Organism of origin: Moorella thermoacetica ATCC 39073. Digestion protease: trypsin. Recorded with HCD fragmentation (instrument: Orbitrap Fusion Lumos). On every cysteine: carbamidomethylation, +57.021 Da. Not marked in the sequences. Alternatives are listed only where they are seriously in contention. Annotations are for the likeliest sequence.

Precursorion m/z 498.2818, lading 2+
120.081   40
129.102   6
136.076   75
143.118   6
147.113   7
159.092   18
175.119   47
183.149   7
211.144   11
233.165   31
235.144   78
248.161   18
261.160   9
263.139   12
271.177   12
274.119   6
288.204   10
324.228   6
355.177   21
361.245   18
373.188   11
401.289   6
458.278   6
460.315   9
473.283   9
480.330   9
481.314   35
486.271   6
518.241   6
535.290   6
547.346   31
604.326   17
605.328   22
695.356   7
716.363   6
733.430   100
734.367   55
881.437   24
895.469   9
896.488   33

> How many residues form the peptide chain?
A total of 8 residues.

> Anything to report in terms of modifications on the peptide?
No, none.

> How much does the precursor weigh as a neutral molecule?
A neutral mass of 994.549 Da follows from (m/z − 1.00728) × 2.

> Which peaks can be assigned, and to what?
y1 +K = 147.113, y2 +T = 248.161, y3 +I = 361.245, y4 +V = 460.315, y5 +S = 547.346, y6 +W = 733.430, y7 +Y = 896.488, b2 +VY = 263.139, y1-H2O = 129.102, b4-H2O = 518.241, a2 = 235.144, int WS = 274.119, int WSV-H2O = 355.177, int WSV = 373.188, int WSVI = 486.271, immonium Y = 136.076, immonium W = 159.092

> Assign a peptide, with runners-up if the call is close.
VYWSVITK (prob. 0.99)